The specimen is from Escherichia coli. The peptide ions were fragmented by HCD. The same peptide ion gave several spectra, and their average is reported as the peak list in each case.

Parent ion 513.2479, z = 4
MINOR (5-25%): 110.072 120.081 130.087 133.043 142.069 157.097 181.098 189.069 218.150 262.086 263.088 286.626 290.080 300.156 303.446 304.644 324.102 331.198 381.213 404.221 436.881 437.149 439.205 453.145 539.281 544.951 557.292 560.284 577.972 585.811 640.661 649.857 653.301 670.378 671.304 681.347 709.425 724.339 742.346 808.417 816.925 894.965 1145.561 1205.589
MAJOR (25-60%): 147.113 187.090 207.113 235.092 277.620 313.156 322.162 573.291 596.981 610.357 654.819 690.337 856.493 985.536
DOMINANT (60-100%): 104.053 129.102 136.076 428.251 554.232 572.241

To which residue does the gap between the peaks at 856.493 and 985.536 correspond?
Observed 129.043, residue mass 129.043, matched to glutamate (E).

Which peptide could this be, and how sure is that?
EGRNDVAYC[Carbamidomethyl]EFVTKYAK - 99%

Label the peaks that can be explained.
120.08 (imm. F) | 129.10 (y1-18) | 130.09 (y1-17) | 133.04 (imm. C(cam)) | 136.08 (imm. Y) | 147.11 (y1) | 218.15 (y2) | 262.09 (int C[Carbamidomethyl]E-28) | 277.62 (b5-18(2+)) | 286.63 (b5(2+)) | 290.08 (int C[Carbamidomethyl]E) | 324.10 (int YC[Carbamidomethyl]) | 381.21 (y3) | 436.88 (y10(3+)) | 437.15 (int C[Carbamidomethyl]EF) | 439.21 (b4-18) | 453.15 (int YC[Carbamidomethyl]E) | 554.23 (b5-18) | 572.24 (b5) | 573.29 (y9(2+)) | 610.36 (y5) | 653.30 (b6-18) | 654.82 (y10(2+)) | 690.34 (y11(2+)) | 709.43 (y6) | 724.34 (b7-18) | 742.35 (b7) | 856.49 (y7) | 985.54 (y8) | 1145.56 (y9)

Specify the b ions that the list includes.
b5 and b7.

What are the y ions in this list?
y1, y2, y3, y5, y6, y7, y8, y9, y10 and y11.